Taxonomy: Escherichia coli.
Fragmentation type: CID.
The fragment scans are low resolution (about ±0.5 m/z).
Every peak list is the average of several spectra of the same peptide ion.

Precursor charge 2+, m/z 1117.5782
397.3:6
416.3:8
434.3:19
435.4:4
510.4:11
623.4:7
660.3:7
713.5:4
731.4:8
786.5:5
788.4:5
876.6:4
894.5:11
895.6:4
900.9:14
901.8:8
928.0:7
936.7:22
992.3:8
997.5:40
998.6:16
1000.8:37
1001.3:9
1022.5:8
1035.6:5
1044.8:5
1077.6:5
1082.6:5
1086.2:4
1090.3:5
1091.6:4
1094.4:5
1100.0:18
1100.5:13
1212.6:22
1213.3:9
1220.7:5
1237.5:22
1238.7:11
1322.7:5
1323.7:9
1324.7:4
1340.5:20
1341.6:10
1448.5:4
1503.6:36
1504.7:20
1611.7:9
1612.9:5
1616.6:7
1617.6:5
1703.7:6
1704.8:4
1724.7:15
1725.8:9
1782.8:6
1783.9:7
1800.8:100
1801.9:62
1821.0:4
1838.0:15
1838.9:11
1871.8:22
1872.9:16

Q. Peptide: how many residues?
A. 19 residues long.

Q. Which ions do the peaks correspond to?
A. 397.3 is y3; 510.4 is y4; 623.4 is y5; 786.5 is y6; 997.5 is y8; 1212.6 is y10; 1340.5 is y11; 1503.6 is y12; 1616.6 is y13; 1703.7 is y14; 1800.8 is y15; 900.9 is y15++; 1871.8 is y16; 936.7 is y16++; 1000.8 is y17++; 434.3 is b4; 731.4 is b7; 894.5 is b8; 1022.5 is b9; 1237.5 is b11; 1448.5 is b13; 1611.7 is b14; 1724.7 is b15; 1838.0 is b16; 1001.3 is b17++; 1094.4 is y9-NH3; 1322.7 is y11-H2O; 1323.7 is y11-NH3; 1782.8 is y15-H2O; 416.3 is b4-H2O; 713.5 is b7-H2O; 876.6 is b8-H2O; 1220.7 is b11-NH3; 1821.0 is b16-NH3; 435.4 is b4 isotope; 895.6 is b8 isotope; 998.6 is y8 isotope; 1238.7 is b11 isotope; 1324.7 is y11-NH3 isotope; 1341.6 is y11 isotope; 1504.7 is y12 isotope; 1617.6 is y13 isotope; 1704.8 is y14 isotope; 1725.8 is b15 isotope; 1801.9 is y15 isotope; 1838.9 is b16 isotope; 1872.9 is y16 isotope

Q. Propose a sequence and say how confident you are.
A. AYKAPSLYQTNPNYILYSK, probability 99%

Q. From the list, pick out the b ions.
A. b4, b7, b8, b9, b11, b13, b14, b15, b16 and b17.

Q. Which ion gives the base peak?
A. m/z 1800.8 is due to y15, that is, the last 15 residues (PSLYQTNPNYILYSK), charge 1+.